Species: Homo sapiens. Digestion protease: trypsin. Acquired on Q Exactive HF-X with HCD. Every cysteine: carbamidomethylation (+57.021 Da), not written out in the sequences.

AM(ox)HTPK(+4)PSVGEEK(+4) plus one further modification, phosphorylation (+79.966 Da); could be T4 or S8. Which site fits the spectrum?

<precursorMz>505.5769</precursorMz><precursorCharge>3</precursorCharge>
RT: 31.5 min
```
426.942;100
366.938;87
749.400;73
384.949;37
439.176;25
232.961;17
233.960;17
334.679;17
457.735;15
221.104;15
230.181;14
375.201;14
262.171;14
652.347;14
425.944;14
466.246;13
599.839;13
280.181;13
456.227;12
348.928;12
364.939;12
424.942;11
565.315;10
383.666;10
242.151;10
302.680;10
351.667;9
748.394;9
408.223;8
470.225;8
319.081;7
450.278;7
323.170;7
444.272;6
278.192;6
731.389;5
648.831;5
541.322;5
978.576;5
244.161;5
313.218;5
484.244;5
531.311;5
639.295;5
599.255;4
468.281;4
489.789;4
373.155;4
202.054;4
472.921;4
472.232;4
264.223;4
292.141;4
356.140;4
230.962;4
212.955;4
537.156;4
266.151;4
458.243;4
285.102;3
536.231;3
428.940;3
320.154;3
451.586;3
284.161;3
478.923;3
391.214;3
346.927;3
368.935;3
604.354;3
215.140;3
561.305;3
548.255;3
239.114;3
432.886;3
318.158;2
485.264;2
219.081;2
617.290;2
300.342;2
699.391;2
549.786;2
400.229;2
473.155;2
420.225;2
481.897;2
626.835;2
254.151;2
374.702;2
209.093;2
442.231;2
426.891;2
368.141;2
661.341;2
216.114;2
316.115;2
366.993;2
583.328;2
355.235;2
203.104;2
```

y7^2+ at 375.201, y6 at 652.347 and y7 at 749.400 can be matched with the modification on T4, but not with it on S8. Position of the modification: T4. Written out: AM(ox)HT(ph)PK(+4)PSVGEEK(+4).

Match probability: 0.99
Matched peaks: 280.181 y2; 466.246 y4; 565.315 y5; 652.347 y6; 749.400 y7; 375.201 y7^2+; 978.576 y9; 489.789 y9^2+; 648.831 y11^2+; 432.886 y11^3+; 481.897 y12^3+; 219.081 b2; 356.140 b3; 537.156 b4; 383.666 b6^2+; 262.171 y2-H2O; 391.214 y3-H2O; 731.389 y7-H2O; 531.311 y10-H3PO4^2+; 599.839 y11-H3PO4^2+; 292.141 b3-CH4SO; 439.176 b4-H3PO4; 473.155 b4-CH4SO; 536.231 b5-H3PO4; 334.679 b6-H3PO4^2+; 472.921 precursor-H3PO4^3+; 484.244 precursor-CH4SO^3+; 266.151 int(PSV-H2O); 284.161 int(PSV); 316.115 int(GEE); 470.225 int(PSVGE); 548.255 int(HT(ph)PK(+4))